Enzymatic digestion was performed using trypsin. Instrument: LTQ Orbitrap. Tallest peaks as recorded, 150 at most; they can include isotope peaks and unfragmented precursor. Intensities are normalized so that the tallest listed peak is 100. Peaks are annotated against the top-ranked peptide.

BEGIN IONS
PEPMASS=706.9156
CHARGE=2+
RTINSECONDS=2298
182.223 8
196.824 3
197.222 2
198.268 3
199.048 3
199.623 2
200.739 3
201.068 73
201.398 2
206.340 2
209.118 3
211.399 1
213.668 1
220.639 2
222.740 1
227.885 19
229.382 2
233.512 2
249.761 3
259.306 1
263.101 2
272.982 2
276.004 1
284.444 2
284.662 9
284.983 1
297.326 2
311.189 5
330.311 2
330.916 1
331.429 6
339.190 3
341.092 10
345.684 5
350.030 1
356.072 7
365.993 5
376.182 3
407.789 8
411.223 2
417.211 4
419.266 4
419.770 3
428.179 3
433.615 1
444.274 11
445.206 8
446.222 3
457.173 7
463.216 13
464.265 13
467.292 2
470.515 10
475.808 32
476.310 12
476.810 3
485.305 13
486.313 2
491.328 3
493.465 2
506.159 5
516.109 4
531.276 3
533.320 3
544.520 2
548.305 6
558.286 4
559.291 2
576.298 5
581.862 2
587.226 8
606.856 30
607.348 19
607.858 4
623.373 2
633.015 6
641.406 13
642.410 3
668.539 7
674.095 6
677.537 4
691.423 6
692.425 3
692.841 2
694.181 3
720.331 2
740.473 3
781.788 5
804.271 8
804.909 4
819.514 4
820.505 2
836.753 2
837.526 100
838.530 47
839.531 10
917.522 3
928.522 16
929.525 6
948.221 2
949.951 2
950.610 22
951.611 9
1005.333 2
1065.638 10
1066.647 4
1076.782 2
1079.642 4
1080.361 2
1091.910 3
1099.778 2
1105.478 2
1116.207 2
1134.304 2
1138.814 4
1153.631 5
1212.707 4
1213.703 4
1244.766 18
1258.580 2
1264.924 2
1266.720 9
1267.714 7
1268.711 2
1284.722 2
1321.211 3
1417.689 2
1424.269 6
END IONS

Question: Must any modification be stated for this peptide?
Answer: Modifications to report: none.

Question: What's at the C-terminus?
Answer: Lysine, i.e. K.

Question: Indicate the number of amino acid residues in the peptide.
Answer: The peptide has 13 residues.

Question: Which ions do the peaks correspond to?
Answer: 485.305 is y5, 641.406 is y6 +R, 740.473 is y7 +V, 837.526 is y8 +P, 419.266 is y8 2+, 950.610 is y9 +L, 475.808 is y9 2+, 1065.638 is y10 +D, 533.320 is y10 2+, 1212.707 is y11 +F, 606.856 is y11 2+, 463.216 is b4, 576.298 is b5 +L, 928.522 is b8 +PVR, 1153.631 is b11 +PGA, 1266.720 is b12 +I, 820.505 is y8-NH3, 467.292 is y9-NH3 2+, 445.206 is b4-H2O, 558.286 is b5-H2O, 548.305 is a5, 263.101 is int FD, 376.182 is int LFD, 419.770 is y8 2+ iso1, 476.310 is y9 2+ iso1, 476.810 is y9 2+ iso2, 486.313 is y5 iso1, 559.291 is b5-H2O iso1, 642.410 is y6 iso1, 838.530 is y8 iso1, 839.531 is y8 iso2, 929.525 is b8 iso1, 951.611 is y9 iso1, 1066.647 is y10 iso1, 1213.703 is y11 iso1, 1267.714 is b12 iso1, 1268.711 is b12 iso2

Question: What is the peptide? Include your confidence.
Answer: {"SLFDLPVRPGAIK": "very high, 99%"}

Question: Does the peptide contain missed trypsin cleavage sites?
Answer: None.

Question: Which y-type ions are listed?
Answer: y5, y6, y7, y8, y9, y10 and y11.

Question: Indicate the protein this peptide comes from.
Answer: Apolipophorins (A0A8R2AHC4), residues 3139 to 3151; number of other genes with the same peptide: 2.

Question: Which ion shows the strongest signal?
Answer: The identity of the m/z 837.526 peak is y8: the last 8 residues (PVRPGAIK), charge 1+.